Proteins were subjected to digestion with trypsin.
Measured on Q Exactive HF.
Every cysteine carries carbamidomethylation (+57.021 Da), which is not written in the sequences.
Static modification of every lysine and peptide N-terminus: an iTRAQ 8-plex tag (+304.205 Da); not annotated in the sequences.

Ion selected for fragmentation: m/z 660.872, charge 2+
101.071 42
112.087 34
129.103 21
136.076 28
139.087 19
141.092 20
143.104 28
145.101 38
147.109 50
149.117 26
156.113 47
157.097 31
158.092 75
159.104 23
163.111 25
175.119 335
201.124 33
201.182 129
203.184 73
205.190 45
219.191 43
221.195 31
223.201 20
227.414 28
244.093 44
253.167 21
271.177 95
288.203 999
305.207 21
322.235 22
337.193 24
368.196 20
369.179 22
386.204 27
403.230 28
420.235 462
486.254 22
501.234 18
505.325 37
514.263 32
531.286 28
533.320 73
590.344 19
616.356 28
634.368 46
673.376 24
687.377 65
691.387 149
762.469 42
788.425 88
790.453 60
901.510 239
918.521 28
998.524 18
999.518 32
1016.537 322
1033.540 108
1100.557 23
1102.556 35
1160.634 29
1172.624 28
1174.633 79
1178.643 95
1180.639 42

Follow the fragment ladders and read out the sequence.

For precursor m/z 660.872 and charge 2+: neutral mass 1319.729 Da.

Series: y; read from: C-terminus; start: water plus a proton (19.018):
y1 175.119: +156.101 = R
y2 288.203: +113.084 = L/I
y3 403.230: +115.027 = perhaps D
y4 531.286: +128.056 = Q
y(n) 687.377: +156.091 = tentatively R, or G + V, order unknown
y(n) 788.425: +101.048 = T
y(n) 901.510: +113.085 = L/I
What is left from the last y ion to MH+: 419.23 = D with the terminal +304.21

b series from the N-terminal end, starting value H+ (1.007):
b1 420.235: +419.228 = D with the terminal +304.21
b2 533.320: +113.085 = L/I
b3 634.368: +101.048 = T
b4 691.387: +57.019 = G
b5 790.453: +99.066 = V
b6 918.521: +128.068 = Q
b7 1033.540: +115.019 = perhaps D
(MH+ - H2O) less the final b ion: 269.19 = tentatively L/I + R, order unknown

Together the steps give DLTGVQ[115.019]LR, with each open stretch written as its mass. L = Leu or Ile.

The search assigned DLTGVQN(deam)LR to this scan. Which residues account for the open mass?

The gap of 115.019 is N(deam), calculated 115.027.
The whole peptide comes to 1319.735 Da, against 1319.729 measured.

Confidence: 0.99
Ions assigned: 288.203 y2; 420.235 b1; 175.119 y1; 1016.537 b7-NH3; 901.510 y8; 691.387 b4; 1033.540 b7; 271.177 y2-NH3; 788.425 y7; 158.092 y1-NH3; 533.320 b2; 687.377 y6; 790.453 b5; 634.368 b3; 244.093 int. QN(deam); 762.469 a5; 101.071 imm(Q); 505.325 a2; 112.087 imm(R-NH3); 514.263 y4-NH3; 157.097 int. GV; 616.356 b3-H2O; 403.230 y3; 918.521 b6; 531.286 y4; 386.204 y3-NH3; 673.376 b4-H2O; 129.103 int. GV-CO